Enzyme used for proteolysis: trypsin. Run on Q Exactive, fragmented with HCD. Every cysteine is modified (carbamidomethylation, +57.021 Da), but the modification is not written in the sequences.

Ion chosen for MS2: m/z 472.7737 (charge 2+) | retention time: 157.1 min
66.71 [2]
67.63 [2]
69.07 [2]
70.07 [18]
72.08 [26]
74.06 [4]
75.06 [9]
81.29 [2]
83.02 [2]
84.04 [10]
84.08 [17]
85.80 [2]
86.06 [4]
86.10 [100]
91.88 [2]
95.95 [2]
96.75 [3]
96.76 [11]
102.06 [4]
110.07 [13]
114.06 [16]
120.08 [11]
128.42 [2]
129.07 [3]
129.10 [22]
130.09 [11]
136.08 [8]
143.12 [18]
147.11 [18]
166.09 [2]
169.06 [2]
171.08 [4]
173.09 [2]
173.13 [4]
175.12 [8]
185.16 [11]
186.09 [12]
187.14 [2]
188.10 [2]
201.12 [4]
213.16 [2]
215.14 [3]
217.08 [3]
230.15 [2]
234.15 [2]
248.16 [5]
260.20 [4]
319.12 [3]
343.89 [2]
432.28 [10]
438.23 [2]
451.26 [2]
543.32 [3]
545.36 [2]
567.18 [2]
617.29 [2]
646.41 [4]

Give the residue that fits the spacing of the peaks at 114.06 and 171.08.
The spacing of 57.02 matches glycine (G), whose residue mass is 57.02.

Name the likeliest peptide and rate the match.
[Acetyl]-AGQTIALTK
Assignment confidence: confident
Also possible: n/a

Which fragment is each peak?
y1 (147.11), y2 (248.16), y4 (432.28), y5 (545.36), y6 (646.41), b1 (114.06), b2 (171.08), y1-H2O (129.10), y1-NH3 (130.09), y2-H2O (230.15), a1 (86.06), immonium T (74.06), immonium Q-NH3 (84.04), immonium K-NH3 (84.08), immonium L/I (86.10)

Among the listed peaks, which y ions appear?
y1, y2, y4, y5 and y6.